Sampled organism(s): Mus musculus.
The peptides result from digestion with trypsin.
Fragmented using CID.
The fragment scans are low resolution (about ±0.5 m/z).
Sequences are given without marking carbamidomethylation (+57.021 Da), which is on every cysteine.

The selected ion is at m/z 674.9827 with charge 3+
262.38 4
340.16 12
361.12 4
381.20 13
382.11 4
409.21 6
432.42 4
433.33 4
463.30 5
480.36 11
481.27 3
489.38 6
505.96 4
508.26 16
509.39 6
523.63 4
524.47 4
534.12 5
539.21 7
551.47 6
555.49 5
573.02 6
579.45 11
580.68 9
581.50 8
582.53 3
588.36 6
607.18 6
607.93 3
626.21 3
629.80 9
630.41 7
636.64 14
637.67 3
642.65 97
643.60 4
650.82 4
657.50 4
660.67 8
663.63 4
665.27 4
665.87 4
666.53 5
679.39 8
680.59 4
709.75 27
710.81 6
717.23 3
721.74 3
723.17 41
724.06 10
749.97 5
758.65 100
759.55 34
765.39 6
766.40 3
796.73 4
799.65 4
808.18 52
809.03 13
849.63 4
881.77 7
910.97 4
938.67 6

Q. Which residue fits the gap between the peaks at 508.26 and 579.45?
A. The match is alanine (A): gap 71.19, residue mass 71.04.

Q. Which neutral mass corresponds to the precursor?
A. That works out to 2021.926 Da: (m/z − 1.00728) × 3.

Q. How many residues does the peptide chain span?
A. Residues: 18.

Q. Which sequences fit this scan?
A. FGGFVAWNS(+79.97)LGQPHVNGR
Reliability: 99%
Other contenders: none close

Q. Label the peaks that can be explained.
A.
y(13)++ 758.65
parent-H3PO4+++ 642.65
y(14)++ 808.18
y(12)++ 723.17
y(13)-H3PO4++ 709.75
b(5) 508.26
a(4) 381.20
y(6)++ 340.16
b(6) 579.45
a(5) or y(9)-H2O++ 480.36
y(11)++ 629.80
y(6) 679.39
b(5) isotope 509.39
b(4) 409.21
b(7) 765.39
y(9)++ 489.38
b(7) isotope 766.40

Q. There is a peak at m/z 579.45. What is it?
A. It is b(6) at m/z 579.45: the first 6 residues (FGGFVA), charge 1+.